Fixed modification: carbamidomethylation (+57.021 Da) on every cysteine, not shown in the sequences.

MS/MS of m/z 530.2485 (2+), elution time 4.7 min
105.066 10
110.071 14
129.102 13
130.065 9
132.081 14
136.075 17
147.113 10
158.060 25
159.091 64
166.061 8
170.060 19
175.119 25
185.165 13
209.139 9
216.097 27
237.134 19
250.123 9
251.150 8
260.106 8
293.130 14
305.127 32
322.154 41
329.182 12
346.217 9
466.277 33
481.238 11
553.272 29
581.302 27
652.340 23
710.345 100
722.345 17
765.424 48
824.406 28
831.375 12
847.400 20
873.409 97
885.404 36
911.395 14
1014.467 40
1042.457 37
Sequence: WYEDYKR
Match probability: 0.99
PTMs: none
Monoisotopic mass: 1058.4821 Da
Explained intensity: 40%
Bonds covered: 5 of 6
Stretches of unproven order: Y5-K6
Fragment matches: 136.075 = imm Y; 159.091 = imm W; 175.119 = y1; 322.154 = a2; 466.277 = y3; 581.302 = y4; 710.345 = y5; 873.409 = y6

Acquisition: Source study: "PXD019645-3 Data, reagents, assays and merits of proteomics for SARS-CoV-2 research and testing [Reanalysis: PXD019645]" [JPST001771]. Proteolysis was carried out with trypsin. Tandem mass spectra were obtained on Orbitrap Fusion Lumos.